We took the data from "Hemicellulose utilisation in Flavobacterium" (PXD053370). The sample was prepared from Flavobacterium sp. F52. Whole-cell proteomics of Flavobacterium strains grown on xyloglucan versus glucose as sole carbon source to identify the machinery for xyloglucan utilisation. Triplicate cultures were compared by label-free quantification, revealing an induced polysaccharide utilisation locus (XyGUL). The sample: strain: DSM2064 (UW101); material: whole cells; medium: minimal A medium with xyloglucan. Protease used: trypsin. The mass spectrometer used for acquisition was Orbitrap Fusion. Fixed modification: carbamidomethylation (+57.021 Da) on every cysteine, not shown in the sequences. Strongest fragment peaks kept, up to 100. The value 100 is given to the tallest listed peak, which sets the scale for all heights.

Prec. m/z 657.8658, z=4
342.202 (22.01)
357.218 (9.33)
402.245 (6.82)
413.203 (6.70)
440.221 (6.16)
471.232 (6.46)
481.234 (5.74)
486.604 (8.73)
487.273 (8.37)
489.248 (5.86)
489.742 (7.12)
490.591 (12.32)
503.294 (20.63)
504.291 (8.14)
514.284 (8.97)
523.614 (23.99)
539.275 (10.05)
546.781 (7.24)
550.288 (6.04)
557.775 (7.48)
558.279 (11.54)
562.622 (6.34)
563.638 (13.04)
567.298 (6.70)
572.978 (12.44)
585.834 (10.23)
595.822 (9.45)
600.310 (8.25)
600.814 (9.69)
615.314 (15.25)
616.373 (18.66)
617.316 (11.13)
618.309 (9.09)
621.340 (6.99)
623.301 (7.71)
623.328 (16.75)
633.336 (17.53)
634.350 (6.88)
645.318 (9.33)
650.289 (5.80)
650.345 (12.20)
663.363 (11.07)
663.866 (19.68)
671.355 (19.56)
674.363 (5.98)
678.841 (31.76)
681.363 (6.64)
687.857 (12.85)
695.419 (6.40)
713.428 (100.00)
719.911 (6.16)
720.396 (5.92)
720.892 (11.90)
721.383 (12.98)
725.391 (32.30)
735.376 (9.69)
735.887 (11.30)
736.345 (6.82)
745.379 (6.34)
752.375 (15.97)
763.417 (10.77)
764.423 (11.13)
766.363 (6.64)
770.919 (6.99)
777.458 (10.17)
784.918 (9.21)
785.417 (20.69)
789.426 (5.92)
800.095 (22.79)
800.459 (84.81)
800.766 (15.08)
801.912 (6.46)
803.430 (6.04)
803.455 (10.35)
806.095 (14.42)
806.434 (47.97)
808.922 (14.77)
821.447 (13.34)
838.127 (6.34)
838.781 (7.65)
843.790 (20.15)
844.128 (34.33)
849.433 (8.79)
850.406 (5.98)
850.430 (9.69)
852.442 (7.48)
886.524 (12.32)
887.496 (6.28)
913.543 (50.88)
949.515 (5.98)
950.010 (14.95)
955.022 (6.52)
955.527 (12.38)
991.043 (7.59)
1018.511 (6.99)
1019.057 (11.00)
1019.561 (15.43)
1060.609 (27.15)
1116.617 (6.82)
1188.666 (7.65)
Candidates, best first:
1) VLEIHGAHGYLLHQFLSPLTNIR 99%
Mods: none
Formula: C122H190N34O31
Monoisotopic mass: 2627.4336 Da
Error: +0.2 ppm
Share of listed intensity explained: 45%
Backbone bonds with an ion: 17 of 22
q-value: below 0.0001
Neutral mass: 2627.434 Da
Labelled peaks:
b(3): 342.202
y(6)++: 357.218
y(3): 402.245
int(HGYL): 471.232
y(4): 503.294
b(14)+++: 523.614
b(10)++: 539.275
y(10)-H2O++: 585.834
b(11)++: 595.822
y(5): 616.373
y(11)++: 663.363
y(6)-H2O: 695.419
y(6): 713.428
y(12)++: 719.911
b(7): 720.396
b(13)++: 720.892
y(19)+++: 725.391
b(14)++: 784.918
y(7): 800.459
y(21)+++: 806.095
y(22)+++: 843.790
y(22)+++ iso1: 844.128
y(8): 913.543
b(17)-H2O++: 949.515
y(16)++: 955.022
y(16)++ iso1: 955.527
y(18)++: 1019.057
y(18)++ iso1: 1019.561
y(9): 1060.609
y(10): 1188.666